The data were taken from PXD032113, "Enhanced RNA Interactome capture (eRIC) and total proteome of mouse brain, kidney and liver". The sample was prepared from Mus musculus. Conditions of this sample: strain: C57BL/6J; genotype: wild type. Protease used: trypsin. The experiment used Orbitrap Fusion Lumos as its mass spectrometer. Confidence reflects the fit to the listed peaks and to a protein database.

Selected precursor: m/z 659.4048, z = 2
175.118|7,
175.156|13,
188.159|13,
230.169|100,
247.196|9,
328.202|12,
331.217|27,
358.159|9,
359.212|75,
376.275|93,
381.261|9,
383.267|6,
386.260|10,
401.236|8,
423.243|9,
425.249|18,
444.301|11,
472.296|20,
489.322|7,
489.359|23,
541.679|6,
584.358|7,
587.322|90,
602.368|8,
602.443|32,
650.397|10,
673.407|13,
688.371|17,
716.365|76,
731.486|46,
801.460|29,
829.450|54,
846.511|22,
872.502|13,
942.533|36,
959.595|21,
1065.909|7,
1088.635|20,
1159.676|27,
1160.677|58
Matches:
1. [+229.1629]-ELDEIIK[+229.1629] (confidence 80%)
2. [+229.1629]-EIDELIK[+229.1629] (confidence 20%)
Annotation (first sequence): 376.275 -> y1, 489.359 -> y2, 602.443 -> y3, 731.486 -> y4, 846.511 -> y5, 959.595 -> y6, 359.212 -> b1, 472.296 -> b2, 587.322 -> b3, 716.365 -> b4, 829.450 -> b5, 942.533 -> b6, 331.217 -> a1, 444.301 -> a2, 688.371 -> a4, 650.397 -> p-H2O^2, 358.159 -> internal LDE, 230.169 -> tag ion